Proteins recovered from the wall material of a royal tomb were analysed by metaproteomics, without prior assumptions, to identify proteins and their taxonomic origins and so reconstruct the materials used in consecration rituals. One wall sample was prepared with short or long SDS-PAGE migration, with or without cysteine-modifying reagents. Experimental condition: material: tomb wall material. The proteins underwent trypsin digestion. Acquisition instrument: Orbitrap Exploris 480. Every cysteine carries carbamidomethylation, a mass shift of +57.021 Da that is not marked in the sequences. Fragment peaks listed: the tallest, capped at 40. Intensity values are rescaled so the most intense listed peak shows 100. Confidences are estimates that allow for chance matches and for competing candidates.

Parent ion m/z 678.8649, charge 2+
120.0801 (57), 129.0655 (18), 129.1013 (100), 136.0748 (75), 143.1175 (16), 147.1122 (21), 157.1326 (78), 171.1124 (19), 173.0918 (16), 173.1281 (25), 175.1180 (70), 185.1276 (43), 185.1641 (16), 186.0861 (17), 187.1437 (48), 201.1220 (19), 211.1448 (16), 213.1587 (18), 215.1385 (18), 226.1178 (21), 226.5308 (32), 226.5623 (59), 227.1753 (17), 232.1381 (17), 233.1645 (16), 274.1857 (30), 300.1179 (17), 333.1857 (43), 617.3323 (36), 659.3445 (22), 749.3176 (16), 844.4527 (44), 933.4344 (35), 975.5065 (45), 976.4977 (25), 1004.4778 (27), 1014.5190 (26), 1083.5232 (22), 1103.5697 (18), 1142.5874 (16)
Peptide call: TLQNQIEQAVGR
Est. probability: 90%
PTMs: none | Calculated mass: 1355.7157 Da | Mass error: -0.4 ppm | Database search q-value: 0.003 | Precursor neutral mass: 1355.715 Da | Order not shown by the fragments: T1-L2, N4-I6, E7-V10
Peak assignments: 175.12 y1, 187.14 a2, 215.14 b2, 232.14 y2, 659.34 y6, 1014.52 y9, 1142.59 y10